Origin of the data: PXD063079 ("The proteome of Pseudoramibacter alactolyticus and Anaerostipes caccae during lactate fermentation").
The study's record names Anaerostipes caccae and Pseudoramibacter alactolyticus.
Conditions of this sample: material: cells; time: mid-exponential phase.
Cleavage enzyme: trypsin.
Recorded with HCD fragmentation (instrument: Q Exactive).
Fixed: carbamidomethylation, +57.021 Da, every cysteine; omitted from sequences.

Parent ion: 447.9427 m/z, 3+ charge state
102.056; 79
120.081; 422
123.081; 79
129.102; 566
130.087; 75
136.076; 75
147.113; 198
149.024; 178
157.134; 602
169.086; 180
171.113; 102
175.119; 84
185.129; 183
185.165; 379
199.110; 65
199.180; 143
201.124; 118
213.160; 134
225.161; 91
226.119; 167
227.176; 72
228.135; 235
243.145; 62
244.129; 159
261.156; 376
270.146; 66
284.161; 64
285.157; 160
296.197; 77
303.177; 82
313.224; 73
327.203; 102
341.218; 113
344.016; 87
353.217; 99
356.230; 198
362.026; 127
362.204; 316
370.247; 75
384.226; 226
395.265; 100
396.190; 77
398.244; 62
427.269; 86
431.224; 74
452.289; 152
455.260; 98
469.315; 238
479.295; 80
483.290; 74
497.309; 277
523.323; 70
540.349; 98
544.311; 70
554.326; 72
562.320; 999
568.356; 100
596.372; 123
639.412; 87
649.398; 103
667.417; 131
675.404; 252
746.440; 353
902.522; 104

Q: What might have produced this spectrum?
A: VLGGLGVAIISTNK (very strong)

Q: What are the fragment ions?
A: y1 at 147.11; y2 at 261.16; y3 at 362.20; y5 at 562.32; y6 at 675.40; y7 at 746.44; b2 at 213.16; b4 at 327.20; b6 at 497.31; b7 at 596.37; b8 at 667.42; y1-H2O at 129.10; y1-NH3 at 130.09; y2-H2O at 243.15; y2-NH3 at 244.13; y4-H2O at 431.22; y5-H2O at 544.31; b6-H2O at 479.30; b8-H2O at 649.40; a2 at 185.17; a6 at 469.32; int(AI-CO) at 157.13; int(LG) at 171.11; int(AI) at 185.13; int(II-CO) at 199.18; int(IS) at 201.12; int(II) at 227.18; int(LGG) at 228.14; int(GGLG) at 285.16; int(LGGL) at 341.22

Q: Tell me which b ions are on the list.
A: b2, b4, b6, b7 and b8.

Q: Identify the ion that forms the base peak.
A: The peak at m/z 562.320 is the ion y5, which here means the last 5 residues (ISTNK), charge 1+.

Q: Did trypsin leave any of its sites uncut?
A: No missed cleavages.